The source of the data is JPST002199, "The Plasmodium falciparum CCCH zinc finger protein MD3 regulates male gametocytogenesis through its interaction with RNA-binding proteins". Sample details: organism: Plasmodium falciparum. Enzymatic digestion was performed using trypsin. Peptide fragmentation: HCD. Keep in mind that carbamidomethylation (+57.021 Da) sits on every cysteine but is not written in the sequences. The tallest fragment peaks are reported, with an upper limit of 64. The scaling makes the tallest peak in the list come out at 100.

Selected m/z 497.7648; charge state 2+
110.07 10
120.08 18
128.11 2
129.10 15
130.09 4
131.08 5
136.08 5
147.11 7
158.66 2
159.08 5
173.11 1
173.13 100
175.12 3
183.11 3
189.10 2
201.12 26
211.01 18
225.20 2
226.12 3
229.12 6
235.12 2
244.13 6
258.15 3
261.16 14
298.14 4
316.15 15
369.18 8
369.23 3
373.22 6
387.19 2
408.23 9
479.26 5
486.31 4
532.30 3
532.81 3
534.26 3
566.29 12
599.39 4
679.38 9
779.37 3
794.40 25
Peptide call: SLDLSAFNK
Assignment confidence: 0.99
Other possibilities: none
Modifications: none
Molecular formula: C44H71N11O15
Calculated monoisotopic mass: 993.5131 Da
Share of listed intensity explained: 76%
Bond coverage: 7 of 8
Neutral mass: 993.515 Da
Residues the ladder does not order: S1-L2
Annotation:
| m/z | ion |
|---|---|
| 173.13 | a(2) |
| 201.12 | b(2) |
| 794.40 | y(7) |
| 120.08 | immonium F |
| 129.10 | y(1)-18 |
| 316.15 | b(3) |
| 261.16 | y(2) |
| 566.29 | y(5) |
| 408.23 | y(3) |
| 679.38 | y(6) |
| 147.11 | y(1) |
| 229.12 | int(LD) |
| 244.13 | y(2)-17 |
| 479.26 | y(4) |
| 159.08 | int(SA) |
| 131.08 | int(SA-28) |
| 130.09 | y(1)-17 |
| 298.14 | b(3)-18 |
| 183.11 | b(2)-18 |
| 387.19 | int(DLSA) |